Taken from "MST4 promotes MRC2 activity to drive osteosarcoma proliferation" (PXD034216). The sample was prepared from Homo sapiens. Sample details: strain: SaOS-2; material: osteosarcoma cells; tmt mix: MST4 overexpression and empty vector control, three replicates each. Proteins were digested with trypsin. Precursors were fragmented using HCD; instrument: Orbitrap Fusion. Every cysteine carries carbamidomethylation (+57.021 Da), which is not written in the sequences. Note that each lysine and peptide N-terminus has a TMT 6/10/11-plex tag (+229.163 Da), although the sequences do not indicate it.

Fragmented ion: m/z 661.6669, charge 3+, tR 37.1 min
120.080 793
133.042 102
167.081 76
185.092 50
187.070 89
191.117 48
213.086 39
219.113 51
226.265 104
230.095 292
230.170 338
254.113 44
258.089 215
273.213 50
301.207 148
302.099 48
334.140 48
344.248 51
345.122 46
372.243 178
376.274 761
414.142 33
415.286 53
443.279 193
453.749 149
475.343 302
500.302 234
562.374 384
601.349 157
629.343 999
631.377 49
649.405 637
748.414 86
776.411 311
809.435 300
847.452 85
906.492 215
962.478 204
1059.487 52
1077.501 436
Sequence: AAAGEFADDPCSSVK (prob. 99%)
Modifications: only the fixed ones | Elemental formula: C79[13C]8H137N19[15N]2O29S | Theoretical neutral mass: 1981.9821 Da | Precursor mass error: -1.6 ppm | Matched intensity: 96% | Bond coverage: 14 of 14 | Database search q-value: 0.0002 | Source protein: Catenin alpha-1 (CTNNA1, P35221) | Organism: Homo sapiens | Measured neutral mass: 1981.979 Da | Order not fixed by the main ion series: none
Explained peaks: y1 (376.274) | y2 (475.343) | y3 (562.374) | y4 (649.405) | y5 (809.435) | y6 (906.492) | y6^2 (453.749) | b1 (301.207) | b2 (372.243) | b3 (443.279) | b4 (500.302) | b5 (629.343) | b6 (776.411) | b7 (847.452) | b8 (962.478) | b9 (1077.501) | b9-H2O (1059.487) | a1 (273.213) | a2 (344.248) | a3 (415.286) | a5 (601.349) | a6 (748.414) | internal-DP-CO (185.092) | internal-GE (187.070) | internal-FA-CO (191.117) | internal-DP (213.086) | internal-FA (219.113) | internal-PC-CO (230.095) | internal-PC (258.089) | internal-ADD (302.099) | internal-GEF (334.140) | internal-PCS (345.122) | immonium F (120.080) | immonium C(cam) (133.042) | tag ion (230.170)